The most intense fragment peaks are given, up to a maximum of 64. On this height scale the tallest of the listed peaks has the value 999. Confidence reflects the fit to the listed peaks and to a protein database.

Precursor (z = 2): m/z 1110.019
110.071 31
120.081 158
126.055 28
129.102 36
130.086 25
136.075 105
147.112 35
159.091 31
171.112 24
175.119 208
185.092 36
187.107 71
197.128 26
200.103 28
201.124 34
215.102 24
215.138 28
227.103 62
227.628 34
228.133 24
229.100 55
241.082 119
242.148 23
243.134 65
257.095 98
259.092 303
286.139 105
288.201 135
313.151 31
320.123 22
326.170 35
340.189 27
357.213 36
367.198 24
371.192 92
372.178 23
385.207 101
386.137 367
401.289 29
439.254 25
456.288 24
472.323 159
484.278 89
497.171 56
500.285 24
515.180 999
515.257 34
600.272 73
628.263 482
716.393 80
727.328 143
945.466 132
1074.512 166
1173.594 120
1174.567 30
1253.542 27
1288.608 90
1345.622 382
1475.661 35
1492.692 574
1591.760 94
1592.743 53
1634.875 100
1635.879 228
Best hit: C[Pyro-carbamidomethyl]LEELVFGDVENDEDALLR
Reliability: 75%
Not ruled out: something else (25%)
Observed mass: 2218.023 Da
Peaks accounted for:
175.119 y1
288.201 y2
401.289 y3
472.323 y4
716.393 y6
945.466 y8
1074.512 y9
1288.608 y11
1345.622 y12
1492.692 y13
1591.760 y14
257.095 b2
386.137 b3
515.180 b4
628.263 b5
727.328 b6
1475.661 y13-NH3
497.171 b4-H2O
229.100 a2
600.272 a5
187.107 int(DV-CO)
215.102 int(DV)
215.138 int(LE-CO)
241.082 int(EE-H2O)
243.134 int(LE)
259.092 int(EE)
320.123 int(FGD)
372.178 int(LEE)
120.081 immonium F

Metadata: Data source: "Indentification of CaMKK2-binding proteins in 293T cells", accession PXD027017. Organism: Homo sapiens. Sample conditions: strain: HEK293T; material: cells; genotype: overexpression of Flag-CaMKK2; treatment: pull-down with bait Flag-CaMKK2; extract: anti-Flag immunoprecipitate. Proteolysis: trypsin. Data were collected with HCD fragmentation on Q Exactive.